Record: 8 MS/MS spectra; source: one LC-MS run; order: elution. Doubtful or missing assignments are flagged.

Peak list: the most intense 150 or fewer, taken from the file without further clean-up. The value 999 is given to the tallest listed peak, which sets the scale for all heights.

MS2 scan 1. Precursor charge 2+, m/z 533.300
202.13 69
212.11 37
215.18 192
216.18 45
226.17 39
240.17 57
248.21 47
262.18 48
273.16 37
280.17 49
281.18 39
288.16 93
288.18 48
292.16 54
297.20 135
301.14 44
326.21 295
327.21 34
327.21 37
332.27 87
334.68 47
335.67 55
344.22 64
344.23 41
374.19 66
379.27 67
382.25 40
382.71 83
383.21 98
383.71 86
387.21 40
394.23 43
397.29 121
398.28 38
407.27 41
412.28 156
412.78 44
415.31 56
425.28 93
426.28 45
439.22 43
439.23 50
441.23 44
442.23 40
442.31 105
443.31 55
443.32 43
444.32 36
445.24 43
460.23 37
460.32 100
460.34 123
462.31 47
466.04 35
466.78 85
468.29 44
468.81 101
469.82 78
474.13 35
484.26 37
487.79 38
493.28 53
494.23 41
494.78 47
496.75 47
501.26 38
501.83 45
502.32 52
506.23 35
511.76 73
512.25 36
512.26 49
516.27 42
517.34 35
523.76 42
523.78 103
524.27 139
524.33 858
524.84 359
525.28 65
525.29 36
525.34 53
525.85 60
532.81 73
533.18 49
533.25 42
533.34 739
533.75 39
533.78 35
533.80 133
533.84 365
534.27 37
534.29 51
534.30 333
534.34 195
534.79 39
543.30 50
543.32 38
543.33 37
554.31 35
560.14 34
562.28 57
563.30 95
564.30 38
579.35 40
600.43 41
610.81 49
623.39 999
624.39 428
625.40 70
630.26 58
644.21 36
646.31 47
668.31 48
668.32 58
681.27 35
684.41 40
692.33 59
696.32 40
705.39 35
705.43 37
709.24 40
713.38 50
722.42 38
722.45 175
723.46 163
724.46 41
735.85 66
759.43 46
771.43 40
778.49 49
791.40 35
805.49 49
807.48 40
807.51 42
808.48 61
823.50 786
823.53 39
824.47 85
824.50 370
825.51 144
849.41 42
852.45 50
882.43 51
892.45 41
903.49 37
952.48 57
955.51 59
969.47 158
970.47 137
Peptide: EITVYQK[+57.0215]K
Est. probability: 70%
Assignments: {"332.27": "y2", "460.34": "y3", "623.39": "y4", "722.45": "y5", "823.50": "y6", "412.28": "y6++", "468.81": "y7++", "344.22": "b3", "442.31": "y3-H2O", "326.21": "b3-H2O", "425.28": "b4-H2O", "215.18": "a2", "524.33": "prec-H2O++", "624.39": "y4 isotope"}

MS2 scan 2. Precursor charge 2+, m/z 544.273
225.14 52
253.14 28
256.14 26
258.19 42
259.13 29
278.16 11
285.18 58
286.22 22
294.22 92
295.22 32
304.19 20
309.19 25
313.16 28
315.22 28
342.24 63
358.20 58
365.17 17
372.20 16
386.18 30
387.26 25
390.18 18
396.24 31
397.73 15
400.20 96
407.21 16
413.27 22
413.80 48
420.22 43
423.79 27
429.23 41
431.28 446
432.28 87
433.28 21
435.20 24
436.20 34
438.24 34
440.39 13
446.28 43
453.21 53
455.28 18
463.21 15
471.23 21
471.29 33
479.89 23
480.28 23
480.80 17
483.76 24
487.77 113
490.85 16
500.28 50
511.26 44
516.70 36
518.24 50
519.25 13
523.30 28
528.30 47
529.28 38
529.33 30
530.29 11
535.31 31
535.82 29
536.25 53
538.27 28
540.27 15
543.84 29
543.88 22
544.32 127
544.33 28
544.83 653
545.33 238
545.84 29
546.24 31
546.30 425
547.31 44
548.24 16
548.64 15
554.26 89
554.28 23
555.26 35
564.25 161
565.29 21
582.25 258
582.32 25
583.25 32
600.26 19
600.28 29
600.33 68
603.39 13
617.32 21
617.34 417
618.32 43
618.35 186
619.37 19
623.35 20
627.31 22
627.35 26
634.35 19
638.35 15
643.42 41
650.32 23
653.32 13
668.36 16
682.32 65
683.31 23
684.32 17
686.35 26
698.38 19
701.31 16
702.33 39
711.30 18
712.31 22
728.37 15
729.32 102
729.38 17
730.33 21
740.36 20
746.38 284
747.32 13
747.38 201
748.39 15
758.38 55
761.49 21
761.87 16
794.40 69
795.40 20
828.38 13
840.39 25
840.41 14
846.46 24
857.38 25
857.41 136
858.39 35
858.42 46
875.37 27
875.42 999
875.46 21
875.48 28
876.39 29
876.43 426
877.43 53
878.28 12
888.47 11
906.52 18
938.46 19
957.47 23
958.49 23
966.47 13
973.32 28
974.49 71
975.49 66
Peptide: LVEEAN[+0.9840]HFK
Est. probability: 98%
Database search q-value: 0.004 | Taxon: Saccharomyces cerevisiae
Assignments: {"294.22": "y2", "431.28": "y3", "546.30": "y4", "617.34": "y5", "746.38": "y6", "875.42": "y7", "974.49": "y8", "487.77": "y8++", "342.24": "b3", "471.29": "b4", "794.40": "b7", "413.27": "y3-H2O", "600.33": "y5-NH3", "729.32": "y6-NH3", "857.41": "y7-H2O", "957.47": "y8-NH3", "432.28": "y3 isotope", "547.31": "y4 isotope", "618.32": "y5 isotope", "747.32": "y6 isotope", "795.40": "b7 isotope"}

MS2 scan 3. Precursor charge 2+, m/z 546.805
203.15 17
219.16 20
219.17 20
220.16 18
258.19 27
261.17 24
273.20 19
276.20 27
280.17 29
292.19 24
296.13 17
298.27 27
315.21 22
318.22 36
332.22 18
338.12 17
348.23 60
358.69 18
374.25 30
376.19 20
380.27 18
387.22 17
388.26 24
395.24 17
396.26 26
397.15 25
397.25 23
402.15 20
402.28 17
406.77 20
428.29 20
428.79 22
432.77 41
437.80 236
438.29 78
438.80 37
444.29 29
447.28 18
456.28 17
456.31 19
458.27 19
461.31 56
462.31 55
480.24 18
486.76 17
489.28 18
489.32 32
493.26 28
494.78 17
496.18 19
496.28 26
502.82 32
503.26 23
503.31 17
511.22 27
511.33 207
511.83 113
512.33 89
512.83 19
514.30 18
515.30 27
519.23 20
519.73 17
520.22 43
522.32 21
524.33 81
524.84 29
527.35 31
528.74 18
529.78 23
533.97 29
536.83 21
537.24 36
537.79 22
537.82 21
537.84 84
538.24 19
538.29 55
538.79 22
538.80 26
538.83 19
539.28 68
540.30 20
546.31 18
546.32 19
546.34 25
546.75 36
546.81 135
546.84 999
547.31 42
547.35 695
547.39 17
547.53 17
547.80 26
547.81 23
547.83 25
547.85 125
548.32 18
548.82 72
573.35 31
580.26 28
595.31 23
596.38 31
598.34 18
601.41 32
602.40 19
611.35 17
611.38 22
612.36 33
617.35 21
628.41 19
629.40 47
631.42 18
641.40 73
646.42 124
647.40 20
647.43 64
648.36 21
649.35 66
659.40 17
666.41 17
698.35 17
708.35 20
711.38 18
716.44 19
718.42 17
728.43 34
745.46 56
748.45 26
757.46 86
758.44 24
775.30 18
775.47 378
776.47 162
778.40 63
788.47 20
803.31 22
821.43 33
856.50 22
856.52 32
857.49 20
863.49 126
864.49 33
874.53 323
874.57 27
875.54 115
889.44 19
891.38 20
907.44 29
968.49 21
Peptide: AFVEK[+57.0215]LNSK
Est. probability: 75%
Assignments: {"348.23": "y3", "461.31": "y4", "646.42": "y5", "775.47": "y6", "874.53": "y7", "437.80": "y7++", "511.33": "y8++", "219.17": "b2", "318.22": "b3", "447.28": "b4", "745.46": "b6", "629.40": "y5-NH3", "757.46": "y6-H2O", "856.52": "y7-H2O", "728.43": "b6-NH3", "537.84": "prec-H2O++", "647.40": "y5 isotope", "776.47": "y6 isotope"}

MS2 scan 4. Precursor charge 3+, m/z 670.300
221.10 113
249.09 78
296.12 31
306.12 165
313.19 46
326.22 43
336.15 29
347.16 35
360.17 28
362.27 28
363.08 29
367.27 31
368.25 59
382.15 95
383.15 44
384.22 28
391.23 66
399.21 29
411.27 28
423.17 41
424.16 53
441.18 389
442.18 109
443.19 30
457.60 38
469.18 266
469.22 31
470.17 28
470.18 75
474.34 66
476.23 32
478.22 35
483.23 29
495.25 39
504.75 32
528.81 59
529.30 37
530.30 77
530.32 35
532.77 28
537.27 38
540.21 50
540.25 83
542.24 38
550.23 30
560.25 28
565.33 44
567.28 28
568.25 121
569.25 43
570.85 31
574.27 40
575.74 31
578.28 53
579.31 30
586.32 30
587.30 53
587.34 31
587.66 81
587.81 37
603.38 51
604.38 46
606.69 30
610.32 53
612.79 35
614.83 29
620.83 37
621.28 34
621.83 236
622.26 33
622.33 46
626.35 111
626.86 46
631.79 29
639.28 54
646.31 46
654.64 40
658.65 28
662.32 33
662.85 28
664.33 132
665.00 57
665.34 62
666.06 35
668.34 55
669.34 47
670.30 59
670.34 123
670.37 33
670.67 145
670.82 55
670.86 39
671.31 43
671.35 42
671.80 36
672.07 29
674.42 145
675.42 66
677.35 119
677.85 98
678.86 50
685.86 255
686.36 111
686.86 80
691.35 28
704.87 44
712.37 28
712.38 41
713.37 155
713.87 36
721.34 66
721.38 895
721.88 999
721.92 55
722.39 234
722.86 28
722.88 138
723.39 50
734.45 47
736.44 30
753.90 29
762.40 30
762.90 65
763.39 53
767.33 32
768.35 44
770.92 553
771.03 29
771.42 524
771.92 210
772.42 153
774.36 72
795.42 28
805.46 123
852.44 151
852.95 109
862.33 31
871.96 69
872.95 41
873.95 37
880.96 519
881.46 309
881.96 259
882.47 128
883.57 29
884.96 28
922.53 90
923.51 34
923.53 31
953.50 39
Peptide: no peptide assigned

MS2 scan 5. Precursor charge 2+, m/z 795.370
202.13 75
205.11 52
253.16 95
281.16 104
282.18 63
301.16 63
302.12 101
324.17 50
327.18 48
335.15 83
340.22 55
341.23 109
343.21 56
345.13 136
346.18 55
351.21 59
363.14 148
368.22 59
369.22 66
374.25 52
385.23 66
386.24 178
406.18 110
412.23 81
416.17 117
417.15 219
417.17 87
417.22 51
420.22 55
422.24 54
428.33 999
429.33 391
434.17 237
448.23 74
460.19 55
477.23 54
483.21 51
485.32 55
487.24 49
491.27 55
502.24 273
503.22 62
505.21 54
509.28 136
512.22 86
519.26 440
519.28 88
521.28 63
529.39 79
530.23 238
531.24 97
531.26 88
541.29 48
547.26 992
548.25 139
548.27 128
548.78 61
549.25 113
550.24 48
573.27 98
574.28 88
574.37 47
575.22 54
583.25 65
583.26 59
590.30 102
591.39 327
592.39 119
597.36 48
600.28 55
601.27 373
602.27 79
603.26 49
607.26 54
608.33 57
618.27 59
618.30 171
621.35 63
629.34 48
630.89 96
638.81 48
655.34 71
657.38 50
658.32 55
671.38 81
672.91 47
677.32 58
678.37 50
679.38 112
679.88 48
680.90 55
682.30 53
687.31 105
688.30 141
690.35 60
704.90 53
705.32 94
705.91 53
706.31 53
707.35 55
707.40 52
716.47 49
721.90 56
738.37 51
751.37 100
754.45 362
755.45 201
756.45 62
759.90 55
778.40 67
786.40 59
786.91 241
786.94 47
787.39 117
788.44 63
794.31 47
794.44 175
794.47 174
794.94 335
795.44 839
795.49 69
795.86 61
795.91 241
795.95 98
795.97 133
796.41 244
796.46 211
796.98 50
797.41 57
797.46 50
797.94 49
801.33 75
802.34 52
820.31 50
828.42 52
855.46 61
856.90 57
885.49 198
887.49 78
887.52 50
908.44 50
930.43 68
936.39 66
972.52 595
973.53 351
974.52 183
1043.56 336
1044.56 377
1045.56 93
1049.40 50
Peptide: AC[+57.0215]SN[+0.9840]LASMYYPLAK
Est. probability: 95%
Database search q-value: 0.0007 | Taxon: Saccharomyces cerevisiae
Assignments: {"428.33": "y4", "591.39": "y5", "754.45": "y6", "885.49": "y7", "972.52": "y8", "1043.56": "y9", "434.17": "b4", "547.26": "b5", "618.30": "b6", "705.32": "b7", "301.16": "b3-H2O", "416.17": "b4-H2O", "417.15": "b4-NH3", "530.23": "b5-NH3", "600.28": "b6-H2O", "601.27": "b6-NH3", "687.31": "b7-H2O", "688.30": "b7-NH3", "406.18": "a4", "519.26": "a5", "590.30": "a6", "429.33": "y4 isotope", "531.24": "b5-NH3 isotope", "548.25": "b5 isotope", "592.39": "y5 isotope", "602.27": "b6-NH3 isotope", "755.45": "y6 isotope", "973.53": "y8 isotope"}

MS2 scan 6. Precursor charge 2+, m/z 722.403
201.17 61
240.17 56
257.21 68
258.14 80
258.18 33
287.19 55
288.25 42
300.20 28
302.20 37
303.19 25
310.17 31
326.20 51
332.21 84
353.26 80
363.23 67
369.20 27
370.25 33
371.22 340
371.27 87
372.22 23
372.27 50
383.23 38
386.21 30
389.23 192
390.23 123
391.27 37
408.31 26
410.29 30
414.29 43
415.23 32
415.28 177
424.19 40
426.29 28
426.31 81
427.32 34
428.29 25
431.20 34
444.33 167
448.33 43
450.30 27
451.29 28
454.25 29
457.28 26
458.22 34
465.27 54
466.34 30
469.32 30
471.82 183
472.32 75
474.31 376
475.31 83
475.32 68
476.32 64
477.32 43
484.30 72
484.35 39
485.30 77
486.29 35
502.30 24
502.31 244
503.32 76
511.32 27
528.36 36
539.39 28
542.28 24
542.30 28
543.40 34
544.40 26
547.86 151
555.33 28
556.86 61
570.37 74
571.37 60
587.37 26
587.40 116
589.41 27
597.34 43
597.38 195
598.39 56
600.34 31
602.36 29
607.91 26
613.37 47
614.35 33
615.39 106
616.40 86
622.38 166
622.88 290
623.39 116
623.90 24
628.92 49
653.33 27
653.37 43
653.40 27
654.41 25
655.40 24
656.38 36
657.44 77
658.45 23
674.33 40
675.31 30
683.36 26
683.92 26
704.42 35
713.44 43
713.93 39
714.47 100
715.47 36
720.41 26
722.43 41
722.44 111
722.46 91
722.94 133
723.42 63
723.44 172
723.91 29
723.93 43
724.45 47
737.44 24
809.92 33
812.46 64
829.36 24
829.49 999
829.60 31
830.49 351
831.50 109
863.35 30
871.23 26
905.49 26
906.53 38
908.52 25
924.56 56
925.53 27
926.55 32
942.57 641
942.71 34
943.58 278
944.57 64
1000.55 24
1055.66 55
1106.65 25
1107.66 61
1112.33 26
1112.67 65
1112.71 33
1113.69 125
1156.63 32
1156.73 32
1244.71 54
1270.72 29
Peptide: SLMGLLN[+0.9840]GNVGVIR
Est. probability: 99%
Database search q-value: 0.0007 | Taxon: Saccharomyces cerevisiae
Assignments: {"288.25": "y2", "444.33": "y4", "543.40": "y5", "657.44": "y6", "714.47": "y7", "829.49": "y8", "415.28": "y8++", "942.57": "y9", "471.82": "y9++", "1055.66": "y10", "1112.67": "y11", "622.38": "y12++", "201.17": "b2", "332.21": "b3", "389.23": "b4", "502.31": "b5", "615.39": "b6", "1000.55": "b10", "1156.73": "b12", "370.25": "y3-NH3", "426.31": "y4-H2O", "812.46": "y8-NH3", "371.22": "b4-H2O", "484.30": "b5-H2O", "597.38": "b6-H2O", "474.31": "a5", "587.40": "a6", "503.32": "b5 isotope", "598.39": "b6-H2O isotope", "658.45": "y6 isotope", "715.47": "y7 isotope"}

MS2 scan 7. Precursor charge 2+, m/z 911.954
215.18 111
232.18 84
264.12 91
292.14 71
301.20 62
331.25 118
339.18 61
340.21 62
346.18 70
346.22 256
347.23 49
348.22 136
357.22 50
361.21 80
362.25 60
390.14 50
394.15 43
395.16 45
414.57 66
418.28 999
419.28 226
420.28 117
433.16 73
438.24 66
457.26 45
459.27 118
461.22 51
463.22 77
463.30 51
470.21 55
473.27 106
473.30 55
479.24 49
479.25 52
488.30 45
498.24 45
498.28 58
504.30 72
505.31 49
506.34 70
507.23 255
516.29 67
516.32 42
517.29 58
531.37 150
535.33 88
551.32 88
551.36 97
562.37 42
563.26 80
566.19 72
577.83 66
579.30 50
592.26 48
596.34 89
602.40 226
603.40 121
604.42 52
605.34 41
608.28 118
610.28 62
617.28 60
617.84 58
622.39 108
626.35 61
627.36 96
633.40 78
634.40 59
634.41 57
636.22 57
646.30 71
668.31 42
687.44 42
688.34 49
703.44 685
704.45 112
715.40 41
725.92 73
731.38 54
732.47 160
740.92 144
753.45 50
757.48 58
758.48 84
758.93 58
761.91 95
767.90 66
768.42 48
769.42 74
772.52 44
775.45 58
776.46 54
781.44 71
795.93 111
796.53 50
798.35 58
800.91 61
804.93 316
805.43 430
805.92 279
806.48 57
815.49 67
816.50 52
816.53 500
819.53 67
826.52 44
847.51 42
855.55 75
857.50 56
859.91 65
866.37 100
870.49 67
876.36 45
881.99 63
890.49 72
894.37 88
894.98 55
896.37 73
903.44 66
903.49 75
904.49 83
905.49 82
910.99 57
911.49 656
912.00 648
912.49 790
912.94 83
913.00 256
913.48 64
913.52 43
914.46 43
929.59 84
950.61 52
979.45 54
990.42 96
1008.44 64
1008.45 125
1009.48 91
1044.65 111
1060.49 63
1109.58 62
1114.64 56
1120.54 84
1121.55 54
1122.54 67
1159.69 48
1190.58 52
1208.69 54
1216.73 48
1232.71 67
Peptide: TIMC[+57.0215]TGDN[+0.9840]ILTAISVGR
Est. probability: 95%
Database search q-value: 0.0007 | Taxon: Saccharomyces cerevisiae
Assignments: {"232.18": "y2", "331.25": "y3", "418.28": "y4", "531.37": "y5", "602.40": "y6", "703.44": "y7", "816.53": "y8", "929.59": "y9", "1044.65": "y10", "1159.69": "y11", "1216.73": "y12", "804.93": "y15++", "215.18": "b2", "346.22": "b3", "506.34": "b4", "894.37": "b8", "1120.54": "b10", "488.30": "b4-H2O", "646.30": "b6-H2O", "876.36": "b8-H2O", "990.42": "b9-NH3", "579.30": "a5", "866.37": "a8", "419.28": "y4 isotope", "704.45": "y7 isotope", "1121.55": "b10 isotope"}

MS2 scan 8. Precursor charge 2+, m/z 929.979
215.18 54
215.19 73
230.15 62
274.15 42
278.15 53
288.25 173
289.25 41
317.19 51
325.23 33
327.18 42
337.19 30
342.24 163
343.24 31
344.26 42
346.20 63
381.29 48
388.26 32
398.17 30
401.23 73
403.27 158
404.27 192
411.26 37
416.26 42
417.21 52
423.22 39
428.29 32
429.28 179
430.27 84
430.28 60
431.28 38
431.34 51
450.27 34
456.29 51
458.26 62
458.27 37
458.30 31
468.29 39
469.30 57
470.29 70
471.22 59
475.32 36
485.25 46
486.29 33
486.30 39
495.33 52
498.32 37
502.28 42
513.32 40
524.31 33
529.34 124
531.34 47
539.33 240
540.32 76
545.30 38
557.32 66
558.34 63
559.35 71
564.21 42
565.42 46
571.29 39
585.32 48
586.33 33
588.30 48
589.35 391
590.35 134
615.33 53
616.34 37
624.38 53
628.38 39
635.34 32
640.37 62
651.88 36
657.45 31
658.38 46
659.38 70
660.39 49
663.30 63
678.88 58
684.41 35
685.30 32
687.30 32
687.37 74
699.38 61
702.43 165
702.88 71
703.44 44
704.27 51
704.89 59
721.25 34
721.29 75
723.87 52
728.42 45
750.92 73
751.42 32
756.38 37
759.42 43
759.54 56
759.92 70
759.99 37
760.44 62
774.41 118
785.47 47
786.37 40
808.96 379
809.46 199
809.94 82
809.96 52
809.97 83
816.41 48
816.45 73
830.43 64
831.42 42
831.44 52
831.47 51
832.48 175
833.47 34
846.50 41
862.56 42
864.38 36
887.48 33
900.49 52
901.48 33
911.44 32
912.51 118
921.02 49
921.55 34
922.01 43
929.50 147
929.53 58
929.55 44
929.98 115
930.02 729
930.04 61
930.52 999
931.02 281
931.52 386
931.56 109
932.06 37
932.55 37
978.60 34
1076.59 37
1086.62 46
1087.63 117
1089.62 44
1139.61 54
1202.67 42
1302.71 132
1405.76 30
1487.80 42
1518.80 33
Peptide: ELVSGATN[+0.9840]GVVELWDIR
Est. probability: 95%
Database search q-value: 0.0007 | Taxon: Saccharomyces cerevisiae
Assignments: {"288.25": "y2", "403.27": "y3", "589.35": "y4", "702.43": "y5", "831.44": "y6", "1086.62": "y9", "1302.71": "y11", "651.88": "y11++", "759.54": "y14++", "808.96": "y15++", "342.24": "b3", "429.28": "b4", "486.30": "b5", "557.32": "b6", "658.38": "b7", "830.43": "b9", "571.29": "y4-H2O", "684.41": "y5-H2O", "411.26": "b4-H2O", "468.29": "b5-H2O", "539.33": "b6-H2O", "640.37": "b7-H2O", "756.38": "b8-NH3", "911.44": "b10-H2O", "1139.61": "b12-H2O", "215.19": "a2", "458.26": "a5", "529.34": "a6", "912.51": "b10-NH3 or y7-H2O", "921.02": "prec-H2O++", "540.32": "b6-H2O isotope", "590.35": "y4 isotope"}

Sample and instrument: The sample comes from Saccharomyces cerevisiae. Conditions of this sample: strain: BY4741; material: isolated vacuoles; genotype: vps35 deletion; time: stationary phase. Peptides were generated by digestion with trypsin. Low-resolution MS/MS; allow 0.5 m/z on fragment masses.